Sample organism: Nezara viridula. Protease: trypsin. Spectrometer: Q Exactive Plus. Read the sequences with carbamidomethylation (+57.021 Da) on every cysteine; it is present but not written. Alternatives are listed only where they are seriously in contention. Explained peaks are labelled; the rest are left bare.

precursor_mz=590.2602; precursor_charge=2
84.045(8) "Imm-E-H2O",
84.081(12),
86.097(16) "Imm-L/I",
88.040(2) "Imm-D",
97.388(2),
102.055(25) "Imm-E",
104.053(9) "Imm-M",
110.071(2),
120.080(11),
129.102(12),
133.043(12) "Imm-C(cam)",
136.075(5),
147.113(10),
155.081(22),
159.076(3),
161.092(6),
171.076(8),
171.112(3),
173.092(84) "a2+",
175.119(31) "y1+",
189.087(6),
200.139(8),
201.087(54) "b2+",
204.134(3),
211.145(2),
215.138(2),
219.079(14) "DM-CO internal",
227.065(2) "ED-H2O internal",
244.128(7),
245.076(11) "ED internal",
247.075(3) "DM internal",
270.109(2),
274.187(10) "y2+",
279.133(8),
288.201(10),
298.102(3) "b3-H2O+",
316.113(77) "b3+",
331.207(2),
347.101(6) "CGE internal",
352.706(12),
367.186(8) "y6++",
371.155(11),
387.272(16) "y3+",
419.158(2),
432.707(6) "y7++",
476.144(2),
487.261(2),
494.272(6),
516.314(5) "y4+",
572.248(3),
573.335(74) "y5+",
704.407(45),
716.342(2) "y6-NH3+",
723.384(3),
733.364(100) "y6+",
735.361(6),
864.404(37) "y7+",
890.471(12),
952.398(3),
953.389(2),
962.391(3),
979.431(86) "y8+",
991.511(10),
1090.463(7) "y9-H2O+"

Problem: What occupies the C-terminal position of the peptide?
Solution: Arginine, written R.

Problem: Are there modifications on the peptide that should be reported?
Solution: None to report.

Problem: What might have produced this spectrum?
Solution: AEDMCGELVR - firm
Probably mixed in: TSTGEPLYVGR, 2+, precursor 590.30. Ions: 189.09 (b2+); 331.21 (y3+); 494.27 (y4+); 704.41 (y6+); 890.47 (y8+)